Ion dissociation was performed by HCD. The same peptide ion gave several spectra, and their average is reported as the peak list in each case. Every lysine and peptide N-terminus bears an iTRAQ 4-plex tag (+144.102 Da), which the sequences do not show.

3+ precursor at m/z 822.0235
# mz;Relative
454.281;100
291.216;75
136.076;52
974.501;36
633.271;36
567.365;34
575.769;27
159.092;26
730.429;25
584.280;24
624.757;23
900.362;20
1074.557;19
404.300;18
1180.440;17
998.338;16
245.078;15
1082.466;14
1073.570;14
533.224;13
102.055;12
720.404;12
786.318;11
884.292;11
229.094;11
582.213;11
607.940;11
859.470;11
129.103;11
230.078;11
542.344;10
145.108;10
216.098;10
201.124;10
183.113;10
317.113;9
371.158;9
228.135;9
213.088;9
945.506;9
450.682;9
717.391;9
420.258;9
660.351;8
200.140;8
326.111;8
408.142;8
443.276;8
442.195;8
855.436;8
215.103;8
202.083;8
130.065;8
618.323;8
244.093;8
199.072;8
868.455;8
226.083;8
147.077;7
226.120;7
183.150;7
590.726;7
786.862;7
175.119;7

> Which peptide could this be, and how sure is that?
NNNS[+79.9663]DDNIS[+79.9663]IVDEYIYK
Certainty: 99%

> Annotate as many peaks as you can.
{"291.22": "y1", "454.28": "y2", "567.37": "y3", "730.43": "y4", "859.47": "y5", "974.50": "y6", "1073.57": "y7", "884.29": "b6", "998.34": "b7", "786.32": "b6-H3PO4", "900.36": "b7-H3PO4", "1180.44": "b9-H3PO4", "200.14": "internal NI-CO", "202.08": "internal DN-CO", "215.10": "internal VD", "228.14": "internal NI", "229.09": "internal NN", "230.08": "internal DN", "245.08": "internal DE", "408.14": "internal DEY", "102.06": "E immonium", "136.08": "Y immonium", "145.11": "whole tag"}

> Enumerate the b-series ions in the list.
b6 and b7.

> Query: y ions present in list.
y1, y2, y3, y4, y5, y6 and y7.

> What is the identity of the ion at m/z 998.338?
The ion b7 gives the peak at m/z 998.338; it corresponds to the first 7 residues (NNNSDDN), charge 1+.